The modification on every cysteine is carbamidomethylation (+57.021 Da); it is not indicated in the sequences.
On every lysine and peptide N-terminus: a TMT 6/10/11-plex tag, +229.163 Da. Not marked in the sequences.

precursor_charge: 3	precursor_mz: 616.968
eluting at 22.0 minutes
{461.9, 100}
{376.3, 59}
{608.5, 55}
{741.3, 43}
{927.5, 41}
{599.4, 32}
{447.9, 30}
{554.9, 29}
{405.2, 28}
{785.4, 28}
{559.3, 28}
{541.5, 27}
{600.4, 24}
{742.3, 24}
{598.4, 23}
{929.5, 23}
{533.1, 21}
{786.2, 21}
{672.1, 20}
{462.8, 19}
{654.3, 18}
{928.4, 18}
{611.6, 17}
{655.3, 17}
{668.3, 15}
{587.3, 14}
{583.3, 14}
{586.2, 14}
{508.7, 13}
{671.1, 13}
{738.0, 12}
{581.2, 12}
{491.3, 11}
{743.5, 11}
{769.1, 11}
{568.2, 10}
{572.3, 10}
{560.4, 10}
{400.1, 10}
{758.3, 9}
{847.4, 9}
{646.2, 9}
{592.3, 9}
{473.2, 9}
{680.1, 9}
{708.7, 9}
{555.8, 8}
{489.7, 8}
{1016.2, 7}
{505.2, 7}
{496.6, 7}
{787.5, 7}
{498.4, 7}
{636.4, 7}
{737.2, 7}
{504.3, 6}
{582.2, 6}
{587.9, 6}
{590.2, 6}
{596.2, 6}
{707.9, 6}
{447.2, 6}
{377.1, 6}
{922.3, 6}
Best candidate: DTLPEHWSYGVCR [secure]
PTMs: only the fixed ones
Molecular formula: C79[13C]4H122N21[15N]O24S
Theoretical neutral mass: 1847.8828 Da
Backbone bonds with an ion: 6 of 12
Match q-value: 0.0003
Organism: Homo sapiens
Neutral mass: 1847.882 Da
Fragment annotation:
{461.9, 100} = b6++
{376.3, 59} = ?
{608.5, 55} = ?
{741.3, 43} = y6+
{927.5, 41} = y7+
{599.4, 32} = ?
{447.9, 30} = ?
{554.9, 29} = b7++
{405.2, 28} = ?
{785.4, 28} = b5+
{559.3, 28} = b3+
{541.5, 27} = ?
{600.4, 24} = ?
{742.3, 24} = y6+ iso1
{598.4, 23} = b8++
{929.5, 23} = ?
{533.1, 21} = ?
{786.2, 21} = ?
{672.1, 20} = ?
{462.8, 19} = ?
{654.3, 18} = y5+
{928.4, 18} = y7+ iso1
{611.6, 17} = ?
{655.3, 17} = ?
{668.3, 15} = ?
{587.3, 14} = ?
{583.3, 14} = ?
{586.2, 14} = ?
{508.7, 13} = ?
{671.1, 13} = ?
{738.0, 12} = ?
{581.2, 12} = ?
{491.3, 11} = y4+
{743.5, 11} = ?
{769.1, 11} = ?
{568.2, 10} = ?
{572.3, 10} = ?
{560.4, 10} = b3+ iso1
{400.1, 10} = ?
{758.3, 9} = ?
{847.4, 9} = ?
{646.2, 9} = ?
{592.3, 9} = ?
{473.2, 9} = y4-H2O+
{680.1, 9} = ?
{708.7, 9} = ?
{555.8, 8} = ?
{489.7, 8} = ?
{1016.2, 7} = ?
{505.2, 7} = ?
{496.6, 7} = ?
{787.5, 7} = ?
{498.4, 7} = ?
{636.4, 7} = ?
{737.2, 7} = ?
{504.3, 6} = ?
{582.2, 6} = ?
{587.9, 6} = ?
{590.2, 6} = ?
{596.2, 6} = ?
{707.9, 6} = ?
{447.2, 6} = ?
{377.1, 6} = ?
{922.3, 6} = ?

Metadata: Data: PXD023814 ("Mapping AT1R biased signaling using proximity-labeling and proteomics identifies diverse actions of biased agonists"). The sample was taken from Homo sapiens. The study maps proteins near the angiotensin II type 1 receptor (AT1R) after stimulation with six ligands of different bias (full agonist, partial agonist, G protein-biased and beta-arrestin-biased agonists) at 90 s, 10 min and 60 min, using APEX peroxidase proximity labeling in receptor-overexpressing cells. Biotinylated proteins were enriched and quantified by multiplexed TMT proteomics, with four independent experiments per time point. Doxycycline-induced AT1R-APEX cells, biotin-phenol/H2O2 labeling, TCA precipitation, streptavidin enrichment, LysC/trypsin on-bead digestion, SL-TMT labeling and pooling, Sep-Pak C18; Orbitrap Fusion / Fusion Lumos LC-MS/MS. Experimental condition: material: cells (streptavidin-enriched proximity-labeled proteins); genotype: doxycycline-inducible AT1R-APEX overexpression; extract: biotin-streptavidin enrichment; method: TMT multiplexed labeling, Orbitrap. The digest was prepared with trypsin. Note that fragmentation was by CID. The fragment scans are low resolution (about ±0.5 m/z).